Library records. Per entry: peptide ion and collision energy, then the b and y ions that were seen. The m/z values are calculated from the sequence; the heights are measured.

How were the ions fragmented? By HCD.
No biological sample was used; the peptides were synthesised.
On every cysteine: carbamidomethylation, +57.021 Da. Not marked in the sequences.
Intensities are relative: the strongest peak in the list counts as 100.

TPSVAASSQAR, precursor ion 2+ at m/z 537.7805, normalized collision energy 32
[175.1190,11] [y(1)]
[199.1077,23] [b(2)]
[286.1397,12] [b(3)]
[385.2082,4] [b(4)]
[461.2467,7] [y(4)]
[487.2567,16] [y(10)++]
[548.2787,28] [y(5)]
[619.3158,44] [y(6)]
[690.3529,100] [y(7)]
[789.4213,26] [y(8)]
[876.4534,59] [y(9)]
[973.5061,5] [y(10)]

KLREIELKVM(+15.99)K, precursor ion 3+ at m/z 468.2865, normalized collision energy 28
[147.1128,22] [y(1)]
[242.1863,8] [b(2)]
[261.1594,8] [y(4)++]
[264.1686,8] [b(4)++]
[294.1482,20] [y(2)]
[317.7014,75] [y(5)++]
[320.7107,12] [b(5)++]
[382.2227,5] [y(6)++]
[385.2320,35] [b(6)++]
[393.2166,42] [y(3)]
[438.7648,12] [y(7)++]
[441.7740,20] [b(7)++]
[505.8215,25] [b(8)++]
[521.3116,35] [y(4)]
[527.3300,12] [b(4)]
[555.3557,20] [b(9)++]
[581.3367,15] [y(9)++]
[628.8734,28] [b(10)++]
[634.3956,25] [y(5)]
[637.8787,100] [y(10)++]
[640.4141,5] [b(5)]
[763.4382,10] [y(6)]
[769.4567,35] [b(6)]
[882.5407,15] [b(7)]

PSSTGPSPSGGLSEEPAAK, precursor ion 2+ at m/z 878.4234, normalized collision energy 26
[147.1128,15] [y(1)]
[185.0921,6] [b(2)]
[218.1499,16] [y(2)]
[272.1241,10] [b(3)]
[289.1870,2] [y(3)]
[373.1718,22] [b(4)]
[386.2398,100] [y(4)]
[430.1932,18] [b(5)]
[515.2824,21] [y(5)]
[527.2460,7] [b(6)]
[571.7880,6] [y(12)++]
[614.2780,29] [b(7)]
[644.3250,2] [y(6)]
[663.8304,22] [y(14)++]
[692.3412,26] [y(15)++]
[731.3570,24] [y(7)]
[742.8650,32] [y(16)++]
[786.3810,48] [y(17)++]
[798.3629,11] [b(9)]
[829.8970,13] [y(18)++]
[844.4411,7] [y(8)]
[855.3843,7] [b(10)]
[901.4625,9] [y(9)]
[958.4840,20] [y(10)]
[1025.4899,14] [b(12)]
[1045.5160,7] [y(11)]
[1112.5219,2] [b(13)]
[1142.5688,86] [y(12)]
[1229.6008,11] [y(13)]
[1241.5645,13] [b(14)]
[1326.6536,59] [y(14)]
[1370.6071,46] [b(15)]
[1383.6750,37] [y(15)]
[1484.7228,9] [y(16)]
[1538.6969,7] [b(17)]
[1609.7340,7] [b(18)]

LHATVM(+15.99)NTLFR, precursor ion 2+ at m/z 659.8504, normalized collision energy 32
[175.1190,9] [y(1)]
[251.1503,100] [b(2)]
[322.1874,28] [y(2)]
[423.2350,3] [b(4)]
[536.3191,2] [y(4)]
[603.3084,30] [y(10)++]
[650.3621,6] [y(5)]
[797.3975,8] [y(6)]
[896.4658,7] [y(7)]
[997.5135,24] [y(8)]
[1068.5507,52] [y(9)]

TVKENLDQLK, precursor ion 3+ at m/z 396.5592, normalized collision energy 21
[147.1128,6] [y(1)]
[201.1234,11] [b(2)]
[252.1448,2] [y(4)++]
[260.1969,4] [y(2)]
[286.6556,2] [b(5)++]
[308.6869,4] [y(5)++]
[343.1976,1] [b(6)++]
[388.2554,8] [y(3)]
[400.7111,3] [b(7)++]
[458.2609,3] [b(4)]
[494.2771,100] [y(8)++]
[503.2824,50] [y(4)]
[543.8113,51] [y(9)++]
[572.3038,17] [b(5)]
[616.3665,7] [y(5)]
[730.4094,3] [y(6)]
[859.4520,7] [y(7)]

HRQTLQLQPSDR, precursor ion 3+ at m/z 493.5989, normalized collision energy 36
[175.1190,33] [y(1)]
[237.6190,8] [y(4)++]
[262.1404,18] [b(4)++]
[290.1459,3] [y(2)]
[294.1673,5] [b(2)]
[318.6824,11] [b(5)++]
[377.1779,9] [y(3)]
[382.7117,55] [b(6)++]
[422.2259,1] [b(3)]
[439.2538,10] [b(7)++]
[474.2307,100] [y(4)]
[503.2831,2] [b(8)++]
[523.2736,12] [b(4)]
[602.2892,13] [y(5)]
[636.3576,27] [b(5)]
[715.3734,16] [y(6)]
[764.4162,27] [b(6)]
[843.4319,7] [y(7)]
[877.5002,9] [b(7)]

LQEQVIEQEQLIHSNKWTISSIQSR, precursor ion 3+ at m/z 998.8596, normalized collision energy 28
[175.1190,9] [y(1)]
[242.1499,71] [b(2)]
[371.1925,31] [b(3)]
[390.2096,9] [y(3)]
[499.2511,19] [b(4)]
[598.3195,17] [b(5)]
[677.3577,23] [y(6)]
[703.8730,6] [y(12)++]
[711.4036,10] [b(6)]
[772.4024,30] [y(13)++]
[790.4418,10] [y(7)]
[828.9445,13] [y(14)++]
[885.4865,13] [y(15)++]
[891.4894,23] [y(8)]
[949.5157,20] [y(16)++]
[1014.0370,14] [y(17)++]
[1052.5447,7] [b(17)++]
[1077.5687,26] [y(9)]
[1078.0664,20] [y(18)++]
[1142.5876,56] [y(19)++]
[1199.1296,100] [y(20)++]
[1205.6637,6] [y(10)]
[1248.6639,46] [y(21)++]
[1312.6932,24] [y(22)++]
[1377.2145,51] [y(23)++]
[1406.7386,20] [y(12)]
[1543.7976,13] [y(13)]
[1656.8816,10] [y(14)]

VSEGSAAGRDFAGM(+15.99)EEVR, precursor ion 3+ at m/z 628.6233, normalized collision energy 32
[175.1190,8] [y(1)]
[187.1077,28] [b(2)]
[274.1874,18] [y(2)]
[340.1576,2] [y(5)++]
[368.6683,1] [y(6)++]
[373.1718,1] [b(4)]
[403.2299,5] [y(3)]
[532.2725,5] [y(4)]
[539.2516,2] [b(11)++]
[613.2852,1] [y(10)++]
[641.7959,20] [y(11)++]
[677.3145,28] [y(12)++]
[679.3079,2] [y(5)]
[712.8330,26] [y(13)++]
[736.3294,8] [y(6)]
[756.3490,26] [y(14)++]
[784.8597,94] [y(15)++]
[807.3665,4] [y(7)]
[849.3810,75] [y(16)++]
[892.8970,100] [y(17)++]
[954.4349,4] [y(8)]
[1069.4619,2] [y(9)]

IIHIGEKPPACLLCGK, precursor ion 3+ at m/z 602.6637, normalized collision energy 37
[147.1128,9] [y(1)]
[204.1343,19] [y(2)]
[227.1754,4] [b(2)]
[364.1649,34] [y(3)]
[364.2343,69] [b(3)]
[444.7687,2] [b(8)++]
[459.7304,15] [y(8)++]
[477.2490,16] [y(4)]
[477.3184,5] [b(4)]
[508.2568,54] [y(9)++]
[534.3398,2] [b(5)]
[572.3043,8] [y(10)++]
[590.3331,9] [y(5)]
[608.8290,4] [b(11)++]
[663.3824,4] [b(6)]
[665.3363,13] [y(12)++]
[721.8784,13] [y(13)++]
[750.3637,18] [y(6)]
[790.4078,4] [y(14)++]
[791.4774,2] [b(7)]
[821.4008,15] [y(7)]
[918.4536,50] [y(8)]
[1015.5063,100] [y(9)]
[1143.6013,3] [y(10)]
[1329.6654,6] [y(12)]

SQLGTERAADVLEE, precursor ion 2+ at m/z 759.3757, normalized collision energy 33
[148.0604,20] [y(1)]
[216.0979,100] [b(2)]
[277.1030,19] [y(2)]
[329.1819,15] [b(3)]
[386.2034,1] [b(4)]
[390.1871,8] [y(3)]
[457.7382,2] [b(9)++]
[515.2516,22] [b(10)++]
[564.7858,6] [b(11)++]
[772.3948,5] [b(7)]
[843.4319,3] [b(8)]
[902.4578,2] [y(8)]
[914.4690,9] [b(9)]
[1029.4960,65] [b(10)]
[1031.5004,3] [y(9)]
[1128.5643,43] [b(11)]
[1132.5481,3] [y(10)]
[1189.5696,17] [y(11)]
[1241.6484,27] [b(12)]
[1302.6536,15] [y(12)]
[1370.6910,4] [b(13)]

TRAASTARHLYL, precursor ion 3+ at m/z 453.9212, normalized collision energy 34
[132.1019,11] [y(1)]
[258.1561,2] [b(2)]
[295.1652,12] [y(2)]
[329.1932,1] [b(3)]
[386.7269,8] [y(6)++]
[400.2303,8] [b(4)]
[408.2278,46] [b(8)++]
[476.7572,100] [b(9)++]
[487.2623,2] [b(5)]
[533.2993,61] [b(10)++]
[588.3100,2] [b(6)]
[614.8309,12] [b(11)++]
[659.3471,3] [b(7)]
[772.4464,2] [y(6)]
[815.4482,7] [b(8)]